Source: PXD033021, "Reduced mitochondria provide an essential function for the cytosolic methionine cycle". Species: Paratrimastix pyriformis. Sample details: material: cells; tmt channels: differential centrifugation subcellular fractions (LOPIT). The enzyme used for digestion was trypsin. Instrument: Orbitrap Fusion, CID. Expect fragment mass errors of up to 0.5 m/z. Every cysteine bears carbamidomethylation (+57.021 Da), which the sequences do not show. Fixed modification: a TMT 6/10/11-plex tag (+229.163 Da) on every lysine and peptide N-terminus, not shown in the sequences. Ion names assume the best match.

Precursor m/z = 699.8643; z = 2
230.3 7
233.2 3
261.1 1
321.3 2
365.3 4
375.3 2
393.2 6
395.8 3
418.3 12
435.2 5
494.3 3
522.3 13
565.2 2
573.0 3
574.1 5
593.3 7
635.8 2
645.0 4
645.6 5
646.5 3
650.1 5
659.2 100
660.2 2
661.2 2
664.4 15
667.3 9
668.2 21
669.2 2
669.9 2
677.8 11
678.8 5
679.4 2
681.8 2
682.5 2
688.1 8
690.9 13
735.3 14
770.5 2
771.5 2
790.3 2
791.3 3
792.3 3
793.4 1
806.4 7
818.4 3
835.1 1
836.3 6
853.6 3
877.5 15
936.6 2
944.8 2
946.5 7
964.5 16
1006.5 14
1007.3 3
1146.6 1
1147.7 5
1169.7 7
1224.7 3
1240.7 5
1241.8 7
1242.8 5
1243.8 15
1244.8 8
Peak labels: y3 = 435.2, y7 = 806.4, y8 = 877.5, y9 = 1006.5, b1 = 393.2, b2 = 522.3, b3 = 593.3, b7 = 964.5, b9 = 1224.7, y3-NH3 = 418.3, b6-H2O = 818.4, b7-H2O = 946.5, a1 = 365.3, a2 = 494.3, b4 or y5 = 664.4, y6 or b5 = 735.3, parent-H2O++ = 690.9
Suggested sequence: YEAAATQPYR (confident)
Molecular formula: C60[13C]4H96N15[15N]O19
Calculated monoisotopic mass: 1397.7142 Da
Mass error: -0.1 ppm
Share of listed intensity explained: 34%
Taxon: Paratrimastix pyriformis
Measured neutral mass: 1397.714 Da